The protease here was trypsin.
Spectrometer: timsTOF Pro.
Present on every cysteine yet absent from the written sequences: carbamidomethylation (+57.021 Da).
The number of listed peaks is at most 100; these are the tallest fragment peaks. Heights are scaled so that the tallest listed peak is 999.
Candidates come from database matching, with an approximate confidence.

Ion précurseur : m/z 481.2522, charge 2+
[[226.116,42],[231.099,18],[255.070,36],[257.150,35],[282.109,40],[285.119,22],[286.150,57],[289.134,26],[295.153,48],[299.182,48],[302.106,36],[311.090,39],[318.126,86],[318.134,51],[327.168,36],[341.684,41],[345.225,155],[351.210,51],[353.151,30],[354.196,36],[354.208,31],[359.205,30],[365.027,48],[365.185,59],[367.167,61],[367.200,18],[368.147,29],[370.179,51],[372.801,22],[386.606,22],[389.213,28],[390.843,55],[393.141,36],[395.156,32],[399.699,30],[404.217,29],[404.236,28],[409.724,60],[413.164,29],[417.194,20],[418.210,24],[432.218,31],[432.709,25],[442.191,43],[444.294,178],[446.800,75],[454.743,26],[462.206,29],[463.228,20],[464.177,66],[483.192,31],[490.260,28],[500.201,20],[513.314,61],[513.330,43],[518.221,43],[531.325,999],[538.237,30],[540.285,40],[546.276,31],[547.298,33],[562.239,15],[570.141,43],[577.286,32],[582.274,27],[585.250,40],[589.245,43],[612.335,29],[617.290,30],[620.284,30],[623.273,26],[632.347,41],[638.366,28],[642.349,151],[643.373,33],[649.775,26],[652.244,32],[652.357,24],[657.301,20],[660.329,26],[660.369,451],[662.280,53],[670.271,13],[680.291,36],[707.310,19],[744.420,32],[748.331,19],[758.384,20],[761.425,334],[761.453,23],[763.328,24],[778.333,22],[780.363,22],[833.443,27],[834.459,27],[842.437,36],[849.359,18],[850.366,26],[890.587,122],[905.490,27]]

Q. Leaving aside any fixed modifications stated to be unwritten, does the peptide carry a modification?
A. No modification to report.

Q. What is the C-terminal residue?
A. R = arginine.

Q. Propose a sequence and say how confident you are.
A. EATESVVAR
Match probability: 99%

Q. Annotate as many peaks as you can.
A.
231.099 TE internal
345.225 y3
413.164 b4-18
444.294 y4
500.201 b5-18
513.314 y5-18
531.325 y5
617.290 b6
642.349 y6-18
660.369 y6
761.425 y7

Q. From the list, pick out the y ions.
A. y3, y4, y5, y6 and y7.

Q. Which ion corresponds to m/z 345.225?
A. m/z 345.225 is labelled y3, which refers to the last 3 residues (VAR), charge 1+.

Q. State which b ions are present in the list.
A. b6.

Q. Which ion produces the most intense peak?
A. The ion observed at m/z 531.325 is y5. It represents the last 5 residues (SVVAR), charge 1+.